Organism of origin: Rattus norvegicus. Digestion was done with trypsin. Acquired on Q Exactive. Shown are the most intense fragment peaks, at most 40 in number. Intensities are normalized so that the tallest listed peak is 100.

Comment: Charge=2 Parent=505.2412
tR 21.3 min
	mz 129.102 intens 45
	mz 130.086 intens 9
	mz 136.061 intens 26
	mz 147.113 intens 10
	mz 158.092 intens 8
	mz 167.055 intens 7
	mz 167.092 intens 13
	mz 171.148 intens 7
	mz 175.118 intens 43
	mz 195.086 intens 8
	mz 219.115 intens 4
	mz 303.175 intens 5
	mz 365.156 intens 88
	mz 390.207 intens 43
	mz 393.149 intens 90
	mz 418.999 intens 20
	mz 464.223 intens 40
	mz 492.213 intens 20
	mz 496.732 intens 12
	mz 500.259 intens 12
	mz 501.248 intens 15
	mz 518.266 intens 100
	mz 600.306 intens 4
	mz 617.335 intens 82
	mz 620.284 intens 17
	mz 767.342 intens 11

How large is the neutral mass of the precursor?
Subtract 1.00728 from the m/z and multiply the result by 2: 1008.468 Da.

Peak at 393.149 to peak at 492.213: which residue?
A residue mass of 99.068, that of valine (V), matches the observed gap of 99.064.

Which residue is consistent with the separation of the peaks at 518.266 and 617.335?
Gap: 99.069 | Match: valine (V) | Residue mass: 99.068

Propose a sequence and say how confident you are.
[Gln->pyro-Glu]-QSGHVQSQR [confident]

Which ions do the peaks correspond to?
158.092 y1-NH3 | 167.092 internal-GH-CO | 175.118 y1 | 195.086 internal-GH | 303.175 y2 | 365.156 a4 | 390.207 y3 | 393.149 b4 | 464.223 a5 | 492.213 b5 | 496.732 prec-NH3++ | 500.259 y4-H2O | 518.266 y4 | 600.306 y5-NH3 | 617.335 y5 | 620.284 b6

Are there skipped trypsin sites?
The peptide contains none.

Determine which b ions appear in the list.
b4, b5 and b6.

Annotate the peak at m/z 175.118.
m/z: 175.118 | Ion: y1 | Description: the last residue (R), charge 1+

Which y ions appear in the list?
y1, y2, y3, y4 and y5.